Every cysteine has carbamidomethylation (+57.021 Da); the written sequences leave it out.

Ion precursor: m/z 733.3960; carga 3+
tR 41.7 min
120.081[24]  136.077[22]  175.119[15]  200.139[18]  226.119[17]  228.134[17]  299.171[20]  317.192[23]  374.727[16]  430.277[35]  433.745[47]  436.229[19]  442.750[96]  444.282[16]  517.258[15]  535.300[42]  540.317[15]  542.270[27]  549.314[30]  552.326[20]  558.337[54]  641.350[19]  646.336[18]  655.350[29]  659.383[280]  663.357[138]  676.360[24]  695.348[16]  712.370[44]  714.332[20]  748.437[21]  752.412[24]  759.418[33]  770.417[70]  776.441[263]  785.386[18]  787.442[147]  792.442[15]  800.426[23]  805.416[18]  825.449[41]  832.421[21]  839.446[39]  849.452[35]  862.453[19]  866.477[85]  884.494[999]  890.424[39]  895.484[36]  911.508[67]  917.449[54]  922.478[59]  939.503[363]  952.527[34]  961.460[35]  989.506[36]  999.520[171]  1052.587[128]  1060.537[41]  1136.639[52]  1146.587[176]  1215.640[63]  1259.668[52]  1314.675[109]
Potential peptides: {"NLAVHQLYIFDPQTQLAAR": "98%"}
Modifications: none
Chemical formula: C100H156N28O28
Protein match: Gamma carbonic anhydrase (PPAR00522_LOCUS14646, A0A7S0YK00)
Neutral mass: 2197.166 Da
Assigned peaks: {"y8": 884.494, "b8": 939.503, "y6": 659.383, "b7": 776.441, "y10": 1146.587, "y9": 999.520, "y7": 787.442, "b6": 663.357, "b9": 1052.587, "b11": 1314.675, "y8^2": 442.750, "y8-H2O": 866.477, "a8": 911.508, "b8-NH3": 922.478, "y5": 558.337, "y11": 1259.668, "y8-H2O^2": 433.745, "b5": 535.300, "y4": 430.277, "b7-NH3": 759.418, "internal HQLY": 542.270, "imm. F": 120.081, "y3": 317.192, "imm. Y": 136.077, "b3": 299.171, "internal AVHQ": 436.229, "b6-NH3": 646.336, "a2": 200.139, "b2": 228.134, "internal PQ": 226.119, "y1": 175.119}

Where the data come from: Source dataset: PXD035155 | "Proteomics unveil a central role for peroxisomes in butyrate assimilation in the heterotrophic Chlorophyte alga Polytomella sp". Sample from Polytomella sp. SAG 198.80. Total cell proteins stacked in 12% SDS-PAGE, in-gel trypsin digestion; nanoLC-MS/MS on Ultimate 3000 RSLCnano with C18 column (80 min gradient) and Q Exactive HF; label-free MS1 quantification. Sample conditions: strain: SAG 198.80; material: cells; medium: HBP medium with butyrate (1 gC/L); time: exponential growth phase. The proteins had been digested by trypsin. Tandem mass spectra were obtained on Q Exactive HF.